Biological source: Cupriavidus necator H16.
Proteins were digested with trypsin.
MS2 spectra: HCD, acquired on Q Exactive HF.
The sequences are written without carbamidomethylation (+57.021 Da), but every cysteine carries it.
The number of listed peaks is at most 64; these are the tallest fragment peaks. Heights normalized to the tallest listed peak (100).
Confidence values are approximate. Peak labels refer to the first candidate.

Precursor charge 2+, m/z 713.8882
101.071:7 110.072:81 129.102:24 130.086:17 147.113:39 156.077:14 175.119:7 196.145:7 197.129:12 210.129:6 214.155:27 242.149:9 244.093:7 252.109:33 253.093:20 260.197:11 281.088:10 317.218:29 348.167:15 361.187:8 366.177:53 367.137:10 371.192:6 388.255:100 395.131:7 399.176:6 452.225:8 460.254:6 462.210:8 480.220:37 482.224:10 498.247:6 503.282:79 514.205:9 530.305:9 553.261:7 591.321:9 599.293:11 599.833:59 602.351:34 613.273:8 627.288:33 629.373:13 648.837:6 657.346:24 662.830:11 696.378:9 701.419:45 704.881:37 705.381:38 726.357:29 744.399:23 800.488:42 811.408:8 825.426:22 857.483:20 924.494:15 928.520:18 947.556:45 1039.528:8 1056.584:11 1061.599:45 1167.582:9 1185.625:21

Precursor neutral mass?
M = (m/z − 1.00728) × 2 = 1425.762 Da.

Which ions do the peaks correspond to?
m/z 175.119: y1
m/z 530.305: y4
m/z 629.373: y5
m/z 744.399: y6
m/z 857.483: y7
m/z 928.520: y8
m/z 1056.584: y9
m/z 1185.625: y10
m/z 242.149: b2
m/z 371.192: b3
m/z 482.224: b4-NH3
m/z 553.261: b5-NH3
m/z 101.071: a1
m/z 214.155: a2
m/z 704.881: p-H2O²⁺
m/z 705.381: p-H2O²⁺ isotope

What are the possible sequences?
QIEQALDVNIQR
Match probability: 0.99
Alternatives: none